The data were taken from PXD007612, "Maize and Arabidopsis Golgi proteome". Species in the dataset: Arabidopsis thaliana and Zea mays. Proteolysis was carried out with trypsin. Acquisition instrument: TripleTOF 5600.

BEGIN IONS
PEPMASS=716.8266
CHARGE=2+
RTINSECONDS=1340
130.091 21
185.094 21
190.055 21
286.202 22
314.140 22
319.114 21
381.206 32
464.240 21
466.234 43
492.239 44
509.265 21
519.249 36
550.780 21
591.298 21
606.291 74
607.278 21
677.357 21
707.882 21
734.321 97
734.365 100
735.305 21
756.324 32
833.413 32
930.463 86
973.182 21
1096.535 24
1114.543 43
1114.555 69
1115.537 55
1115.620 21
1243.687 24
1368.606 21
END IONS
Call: [+42.0106]-M[+15.9949]EPSPVGASGSAER
Confidence: 0.99
Chemical formula: C57H93N17O24S | Theoretical neutral mass: 1431.6300 Da | Source protein: Protein RER1 (RER1B, A0A8J8XNE9) | Residues: 1-14 | Order taken from the database: G10-R14
Assigned peaks:
y_5	519.249
y_6	606.291
y_8	734.321
y_9	833.413
y_10	930.463
y_11++	509.265
y_12	1114.543
b_1	190.055
b_7	756.324
y_12-H2O	1096.535
internal-PS	185.094
internal-EPS	314.140
y_12 13C	1115.537